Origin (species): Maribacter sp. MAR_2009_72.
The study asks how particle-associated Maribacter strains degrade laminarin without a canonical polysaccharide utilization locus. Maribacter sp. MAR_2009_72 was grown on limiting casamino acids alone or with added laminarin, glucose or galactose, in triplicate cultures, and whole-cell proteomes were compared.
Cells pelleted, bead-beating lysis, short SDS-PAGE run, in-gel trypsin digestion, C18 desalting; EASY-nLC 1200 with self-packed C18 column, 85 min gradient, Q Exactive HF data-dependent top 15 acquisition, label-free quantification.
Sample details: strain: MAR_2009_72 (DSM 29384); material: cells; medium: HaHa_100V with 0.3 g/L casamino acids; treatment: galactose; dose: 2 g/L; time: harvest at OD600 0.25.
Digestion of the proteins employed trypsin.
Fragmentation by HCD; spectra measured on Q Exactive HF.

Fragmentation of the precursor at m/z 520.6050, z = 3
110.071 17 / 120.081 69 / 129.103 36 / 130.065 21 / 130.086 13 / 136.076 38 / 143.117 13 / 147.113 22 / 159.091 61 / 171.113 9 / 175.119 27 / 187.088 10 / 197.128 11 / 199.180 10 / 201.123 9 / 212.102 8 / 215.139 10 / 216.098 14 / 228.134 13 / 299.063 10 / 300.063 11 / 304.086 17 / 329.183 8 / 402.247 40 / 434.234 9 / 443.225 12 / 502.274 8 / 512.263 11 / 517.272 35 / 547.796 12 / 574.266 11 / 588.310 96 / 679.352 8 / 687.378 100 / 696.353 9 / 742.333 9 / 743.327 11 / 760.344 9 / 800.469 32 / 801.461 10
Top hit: NTLNMWIVADNLR
How sure: 0.99
Molecular formula: C68H110N20O20S; Precursor error: +0.4 ppm; Intensity explained: 58%; Backbone bonds with an ion: 10 of 12; Neutral mass: 1558.793 Da; Order not fixed by the main ion series: N1-T2, N11-L12
Fragment ions:
175.119 → y1
402.247 → y3
517.272 → y4
588.310 → y5
687.378 → y6
800.469 → y7
216.098 → b2
329.183 → b3
443.225 → b4
574.266 → b5
760.344 → b6
742.333 → b6-18
143.117 → VA-28 internal
171.113 → VA internal
197.128 → TL-18 internal
215.139 → TL internal
228.134 → LN internal
159.091 → imm W